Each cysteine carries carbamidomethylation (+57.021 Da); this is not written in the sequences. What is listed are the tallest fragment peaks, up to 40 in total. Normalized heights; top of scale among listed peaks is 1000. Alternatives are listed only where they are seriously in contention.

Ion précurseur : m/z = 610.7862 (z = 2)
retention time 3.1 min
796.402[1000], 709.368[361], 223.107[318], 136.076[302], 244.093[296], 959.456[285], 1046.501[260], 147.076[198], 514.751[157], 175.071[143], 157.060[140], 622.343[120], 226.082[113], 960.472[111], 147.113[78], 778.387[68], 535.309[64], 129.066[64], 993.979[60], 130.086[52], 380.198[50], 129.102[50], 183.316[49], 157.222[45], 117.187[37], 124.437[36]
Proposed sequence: SSSYSSSSTTVK, confident, 99%
Mods: none; Precursor mass error: +0.8 ppm; Cleavages seen: 7 of 11; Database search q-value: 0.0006
Peaks accounted for: {"y1": 147.113, "y5": 535.309, "y6": 622.343, "y7": 709.368, "y8": 796.402, "y9": 959.456, "y10": 1046.501, "b2": 175.071, "y1-H2O": 129.102, "y1-NH3": 130.086, "y8-H2O": 778.387, "y10-H2O 2+": 514.751, "b2-H2O": 157.060, "b3-H2O": 244.093, "a2": 147.076, "imm(Y)": 136.076}

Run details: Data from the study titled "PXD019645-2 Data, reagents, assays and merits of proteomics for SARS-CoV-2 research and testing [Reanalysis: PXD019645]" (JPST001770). Proteins were subjected to digestion with trypsin. The instrument used was Orbitrap Fusion Lumos.